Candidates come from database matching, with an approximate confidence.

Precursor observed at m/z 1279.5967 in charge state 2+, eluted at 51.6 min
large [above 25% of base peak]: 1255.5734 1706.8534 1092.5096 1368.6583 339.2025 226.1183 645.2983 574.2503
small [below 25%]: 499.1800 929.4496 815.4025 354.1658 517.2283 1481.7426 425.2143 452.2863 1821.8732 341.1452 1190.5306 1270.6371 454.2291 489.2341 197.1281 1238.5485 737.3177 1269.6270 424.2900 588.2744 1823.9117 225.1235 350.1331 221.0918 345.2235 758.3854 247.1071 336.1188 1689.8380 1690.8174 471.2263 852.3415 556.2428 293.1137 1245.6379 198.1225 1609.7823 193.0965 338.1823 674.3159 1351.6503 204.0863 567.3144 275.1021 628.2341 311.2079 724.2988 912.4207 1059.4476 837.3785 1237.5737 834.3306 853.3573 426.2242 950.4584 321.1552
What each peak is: YG-CO internal = 193.10, a2 = 197.13, PQ-CO internal = 198.12, YG internal = 221.09, b2 = 225.12, PQ internal = 226.12, EY-H2O internal = 275.10, EY internal = 293.11, y2-NH3 = 321.16, GYD internal = 336.12, y2 = 338.18, PQL internal = 339.20, DPQ internal = 341.15, EYG internal = 350.13, b3 = 354.17, y3 = 425.21, PQLI internal = 452.29, DPQL internal = 454.23, a4 = 489.23, YGYD internal = 499.18, b4 = 517.23, b5-H2O = 556.24, b5 = 574.25, y4 = 588.27, y5 = 645.30, b6 = 737.32, y6 = 758.39, y7 = 815.40, b7-H2O = 834.33, b7 = 852.34, y8-NH3 = 912.42, y8 = 929.45, b9-H2O = 1059.45, y9 = 1092.51, b10 = 1190.53, y10-H2O = 1237.57, y10-NH3 = 1238.55, y10 = 1255.57, y11 = 1368.66, y12 = 1481.74, y14-NH3 = 1689.84, y14 = 1706.85, y15 = 1821.87
ID: [Gln->pyro-Glu]-QIEYGYDPQLIYYNGIGYSYR
Conf.: almost certain
Molecular formula: C121H164N26O36; Calculated monoisotopic mass: 2557.1802 Da; Error: -0.5 ppm; Intensity explained: 88%; Bonds covered: 17 of 20; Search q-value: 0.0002; Protein match: Larval serum protein 1 gamma chain (Lsp1gamma, P11997); Residues: 352-372; Protein's organism: Drosophila melanogaster; Measured neutral mass: 2557.179 Da; Order not fixed by the main ion series: Q1-I2, P8-Q9, Y20-R21

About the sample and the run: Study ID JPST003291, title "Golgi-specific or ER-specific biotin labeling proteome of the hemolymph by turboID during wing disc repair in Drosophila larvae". Derived from Drosophila melanogaster. Sample conditions: material: larval hemolymph; genotype: fat body Mgat2-V5-TurboID (Golgi-targeted); treatment: wing disc ablation. Protease: trypsin. Instrument = Q Exactive; fragmentation = HCD.